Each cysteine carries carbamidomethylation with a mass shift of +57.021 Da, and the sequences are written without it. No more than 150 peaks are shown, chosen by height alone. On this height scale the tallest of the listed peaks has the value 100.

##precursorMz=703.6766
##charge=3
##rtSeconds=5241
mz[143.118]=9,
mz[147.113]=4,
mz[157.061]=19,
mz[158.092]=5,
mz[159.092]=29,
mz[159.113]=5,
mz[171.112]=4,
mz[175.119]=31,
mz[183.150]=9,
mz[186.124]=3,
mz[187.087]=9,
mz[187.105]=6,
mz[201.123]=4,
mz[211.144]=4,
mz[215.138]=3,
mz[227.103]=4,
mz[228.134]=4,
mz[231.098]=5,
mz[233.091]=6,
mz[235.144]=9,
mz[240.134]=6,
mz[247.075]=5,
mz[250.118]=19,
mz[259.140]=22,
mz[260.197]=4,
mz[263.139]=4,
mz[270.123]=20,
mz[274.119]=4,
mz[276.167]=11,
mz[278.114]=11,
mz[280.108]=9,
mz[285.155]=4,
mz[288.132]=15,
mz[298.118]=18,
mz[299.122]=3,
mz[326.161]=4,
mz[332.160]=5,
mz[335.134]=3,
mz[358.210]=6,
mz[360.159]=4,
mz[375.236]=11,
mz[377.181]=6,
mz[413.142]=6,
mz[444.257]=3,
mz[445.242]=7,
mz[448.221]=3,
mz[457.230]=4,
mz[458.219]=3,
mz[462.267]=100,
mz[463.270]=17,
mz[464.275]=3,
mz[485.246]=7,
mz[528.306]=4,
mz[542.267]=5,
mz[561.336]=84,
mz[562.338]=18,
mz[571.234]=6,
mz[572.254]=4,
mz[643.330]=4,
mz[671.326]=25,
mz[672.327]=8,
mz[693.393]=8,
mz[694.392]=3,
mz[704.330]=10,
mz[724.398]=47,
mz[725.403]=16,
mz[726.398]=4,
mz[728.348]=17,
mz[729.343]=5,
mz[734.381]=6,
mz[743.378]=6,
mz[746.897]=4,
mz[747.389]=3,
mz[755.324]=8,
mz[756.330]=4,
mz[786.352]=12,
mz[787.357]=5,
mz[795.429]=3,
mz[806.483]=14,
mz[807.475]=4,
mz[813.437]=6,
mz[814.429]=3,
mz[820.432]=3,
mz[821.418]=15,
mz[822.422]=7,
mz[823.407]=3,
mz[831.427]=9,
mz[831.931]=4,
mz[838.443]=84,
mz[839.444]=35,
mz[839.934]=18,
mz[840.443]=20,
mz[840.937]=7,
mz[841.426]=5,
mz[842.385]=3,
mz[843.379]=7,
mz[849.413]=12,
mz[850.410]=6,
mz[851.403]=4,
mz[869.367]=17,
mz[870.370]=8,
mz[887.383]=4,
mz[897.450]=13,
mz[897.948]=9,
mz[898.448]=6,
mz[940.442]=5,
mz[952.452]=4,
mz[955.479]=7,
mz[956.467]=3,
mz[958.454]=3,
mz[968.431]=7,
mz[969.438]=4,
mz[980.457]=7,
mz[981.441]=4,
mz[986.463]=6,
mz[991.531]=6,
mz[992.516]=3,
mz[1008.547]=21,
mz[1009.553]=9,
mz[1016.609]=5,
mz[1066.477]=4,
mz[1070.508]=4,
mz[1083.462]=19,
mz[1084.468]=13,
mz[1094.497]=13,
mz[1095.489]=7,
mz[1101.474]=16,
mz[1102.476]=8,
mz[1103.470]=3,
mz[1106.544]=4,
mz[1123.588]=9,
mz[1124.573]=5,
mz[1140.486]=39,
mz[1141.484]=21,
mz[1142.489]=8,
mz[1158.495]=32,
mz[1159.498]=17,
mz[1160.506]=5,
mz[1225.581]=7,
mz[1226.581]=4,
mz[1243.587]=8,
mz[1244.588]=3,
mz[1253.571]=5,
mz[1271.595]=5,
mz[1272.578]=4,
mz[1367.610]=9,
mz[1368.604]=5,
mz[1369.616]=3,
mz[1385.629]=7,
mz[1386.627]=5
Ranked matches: {"EWDWRNVDGINYVSVTR": 0.99}
PTMs: none | Precursor mass error: +0.2 ppm | Backbone bonds with an ion: 13 of 16 | Source protein: Cathepsin Z (CTSZ, A0A9L0SA27) | Residues: 64-80 | Species: Equus caballus | Measured neutral mass: 2108.008 Da
Fragment ions: [(462.27, "y(4)"), (561.34, "y(5)"), (838.44, "y(7)"), (724.40, "y(6)"), (1140.49, "b(9)-H2O"), (839.44, "y(7) iso1"), (1158.50, "b(9)"), (175.12, "y(1)"), (159.09, "immonium W"), (259.14, "y(2)-NH3"), (1141.48, "b(9)-H2O iso1"), (1008.55, "y(9)"), (840.44, "y(14)(2+) iso1"), (1083.46, "b(8)-H2O"), (250.12, "int NY-CO"), (839.93, "y(14)(2+)"), (298.12, "b(2)-H2O"), (562.34, "y(5) iso1"), (463.27, "y(4) iso1"), (1159.50, "b(9) iso1"), (869.37, "b(6)-H2O"), (1101.47, "b(8)"), (725.40, "y(6) iso1"), (288.13, "a(2)"), (821.42, "y(7)-NH3"), (897.45, "y(15)(2+)"), (1084.47, "b(8)-H2O iso1"), (276.17, "y(2)"), (375.24, "y(3)"), (278.11, "int NY"), (831.43, "y(14)-NH3(2+)"), (897.95, "y(15)(2+) iso1"), (235.14, "int YV-CO"), (143.12, "int GI-CO"), (1009.55, "y(9) iso1"), (1367.61, "b(11)-H2O"), (755.32, "b(5)-H2O"), (1142.49, "b(9)-H2O iso2"), (1102.48, "b(8) iso1"), (870.37, "b(6)-H2O iso1"), (485.25, "int RNVD"), (822.42, "y(7)-NH3 iso1"), (445.24, "y(4)-NH3"), (1385.63, "b(11)"), (968.43, "b(7)-H2O"), (377.18, "int NYV"), (571.23, "b(9)-NH3(2+)"), (413.14, "b(3)-H2O"), (358.21, "y(3)-NH3"), (898.45, "y(15)(2+) iso2"), (1253.57, "b(10)-H2O"), (1368.60, "b(11)-H2O iso1"), (158.09, "y(1)-NH3"), (1160.51, "b(9) iso2"), (1386.63, "b(11) iso1"), (887.38, "b(6)"), (457.23, "int WRN"), (756.33, "b(5)-H2O iso1"), (285.16, "int GIN"), (201.12, "int VT"), (746.90, "y(13)(2+)"), (1106.54, "y(10)-NH3"), (572.25, "int DWRN"), (831.93, "y(14)-NH3(2+) iso1"), (171.11, "int GI"), (263.14, "int YV"), (228.13, "int IN"), (969.44, "b(7)-H2O iso1"), (444.26, "y(4)-H2O"), (299.12, "b(2)-H2O iso1"), (820.43, "y(7)-H2O"), (448.22, "int GINY"), (1369.62, "b(11)-H2O iso2"), (1103.47, "b(8) iso2"), (464.28, "y(4) iso2")]

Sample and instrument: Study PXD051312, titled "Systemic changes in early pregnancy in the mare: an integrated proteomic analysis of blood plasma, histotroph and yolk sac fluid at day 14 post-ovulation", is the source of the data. Sample from Equus caballus. The digesting enzyme was trypsin. Peptide fragmentation: HCD.